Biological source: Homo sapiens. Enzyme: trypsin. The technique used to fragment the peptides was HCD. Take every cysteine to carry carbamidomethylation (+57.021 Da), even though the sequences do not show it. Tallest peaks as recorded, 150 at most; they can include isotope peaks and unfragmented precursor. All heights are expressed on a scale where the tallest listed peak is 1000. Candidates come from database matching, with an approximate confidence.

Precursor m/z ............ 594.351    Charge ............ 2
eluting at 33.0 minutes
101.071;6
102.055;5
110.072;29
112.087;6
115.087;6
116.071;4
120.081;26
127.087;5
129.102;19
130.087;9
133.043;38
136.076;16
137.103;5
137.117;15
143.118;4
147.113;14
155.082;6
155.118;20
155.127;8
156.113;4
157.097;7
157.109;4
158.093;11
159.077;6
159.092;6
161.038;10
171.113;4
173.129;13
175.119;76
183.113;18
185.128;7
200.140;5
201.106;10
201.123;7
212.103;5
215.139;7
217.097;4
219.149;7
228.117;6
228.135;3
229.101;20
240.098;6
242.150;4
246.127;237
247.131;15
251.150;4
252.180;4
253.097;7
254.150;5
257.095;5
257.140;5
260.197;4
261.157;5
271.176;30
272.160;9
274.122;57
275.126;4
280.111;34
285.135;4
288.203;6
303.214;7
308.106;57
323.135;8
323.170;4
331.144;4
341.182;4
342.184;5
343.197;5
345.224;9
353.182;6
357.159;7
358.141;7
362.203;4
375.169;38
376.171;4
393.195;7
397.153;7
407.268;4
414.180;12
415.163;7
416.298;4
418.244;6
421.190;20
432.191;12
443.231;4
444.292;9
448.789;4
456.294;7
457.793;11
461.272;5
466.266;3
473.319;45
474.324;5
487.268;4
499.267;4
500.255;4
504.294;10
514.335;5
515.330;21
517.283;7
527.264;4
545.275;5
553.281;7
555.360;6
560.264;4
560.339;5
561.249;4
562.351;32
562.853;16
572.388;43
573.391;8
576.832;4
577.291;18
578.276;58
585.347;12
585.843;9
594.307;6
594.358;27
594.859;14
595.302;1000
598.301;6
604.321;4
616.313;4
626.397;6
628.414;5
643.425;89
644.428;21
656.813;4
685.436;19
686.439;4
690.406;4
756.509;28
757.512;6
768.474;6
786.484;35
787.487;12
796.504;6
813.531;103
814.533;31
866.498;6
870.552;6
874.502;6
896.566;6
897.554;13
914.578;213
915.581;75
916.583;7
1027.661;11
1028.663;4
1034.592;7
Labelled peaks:
147.113 y1
303.214 y2
416.298 y3
473.319 y4
572.388 y5
643.425 y6
756.509 y7
813.531 y8
407.268 y8(2+)
914.578 y9
457.793 y9(2+)
1027.661 y10
514.335 y10(2+)
274.122 b2
375.169 b3
432.191 b4
545.275 b5
616.313 b6
129.102 y1-18
130.087 y1-17
456.294 y4-17
555.360 y5-17
626.397 y6-17
796.504 y8-17
896.566 y9-18
897.554 y9-17
448.789 y9-18(2+)
357.159 b3-18
414.180 b4-18
527.264 b5-18
598.301 b6-18
133.043 a1
246.127 a2
517.283 a5
585.347 p-18(2+)
143.118 int(GL-28)
157.097 int(VG)
159.077 int(TG)
171.113 int(GL)
185.128 int(LA)
215.139 int(LT)
228.135 int(AVG)
242.150 int(GLA)
254.150 int(LTG-18)
272.160 int(LTG)
343.197 int(TGLA)
112.087 immonium R-17
247.131 a2 isotope
275.126 b2 isotope
376.171 b3 isotope
474.324 y4 isotope
573.391 y5 isotope
585.843 p-18(2+) isotope
644.428 y6 isotope
757.512 y7 isotope
814.533 y8 isotope
915.581 y9 isotope
916.583 y9 2nd isotope
1028.663 y10 isotope
Call: CLTGLAVGLRK (99%)
Calculated monoisotopic mass: 1186.6856 Da; Matched intensity: 40%; Source protein: Cytoskeleton-associated protein 5 (CKAP5, Q14008); Protein's organism: Homo sapiens; Precursor neutral mass: 1186.687 Da; Residues the ladder does not order: none